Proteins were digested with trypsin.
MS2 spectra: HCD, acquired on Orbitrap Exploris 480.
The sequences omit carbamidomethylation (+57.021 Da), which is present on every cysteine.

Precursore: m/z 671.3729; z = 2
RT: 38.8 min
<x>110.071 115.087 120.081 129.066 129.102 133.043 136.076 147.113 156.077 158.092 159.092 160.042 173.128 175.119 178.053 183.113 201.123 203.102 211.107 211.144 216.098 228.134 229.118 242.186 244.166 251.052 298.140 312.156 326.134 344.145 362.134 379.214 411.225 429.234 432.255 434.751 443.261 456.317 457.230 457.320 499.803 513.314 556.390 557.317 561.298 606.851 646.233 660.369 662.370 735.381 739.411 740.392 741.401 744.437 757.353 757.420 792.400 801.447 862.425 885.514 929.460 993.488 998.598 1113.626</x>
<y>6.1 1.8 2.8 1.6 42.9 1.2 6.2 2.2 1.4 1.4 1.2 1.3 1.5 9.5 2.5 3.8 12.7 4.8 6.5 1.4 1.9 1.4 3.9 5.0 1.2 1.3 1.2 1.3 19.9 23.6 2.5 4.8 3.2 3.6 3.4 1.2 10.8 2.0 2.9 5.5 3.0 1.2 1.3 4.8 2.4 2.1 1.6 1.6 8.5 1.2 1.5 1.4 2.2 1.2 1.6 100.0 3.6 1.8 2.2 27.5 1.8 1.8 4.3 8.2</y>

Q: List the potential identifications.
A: EVDIKPVESVAR (0.99)

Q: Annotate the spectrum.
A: 158.09 -> y1-NH3; 175.12 -> y1; 201.12 -> a2; 211.11 -> b2-H2O; 229.12 -> b2; 242.19 -> IK internal; 326.13 -> b3-H2O; 344.15 -> b3; 379.21 -> y7(2+); 429.23 -> a4; 432.26 -> y4; 434.75 -> y8-NH3(2+); 443.26 -> y8(2+); 457.23 -> b4; 499.80 -> y9(2+); 557.32 -> y10(2+); 561.30 -> y5; 606.85 -> y11(2+); 660.37 -> y6; 662.37 -> precursor-H2O(2+); 739.41 -> y7-H2O; 740.39 -> y7-NH3; 757.42 -> y7; 885.51 -> y8; 998.60 -> y9; 1113.63 -> y10

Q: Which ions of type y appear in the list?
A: y1, y4, y5, y6, y7, y8, y9, y10 and y11.

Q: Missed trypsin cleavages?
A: Missed cleavages: none.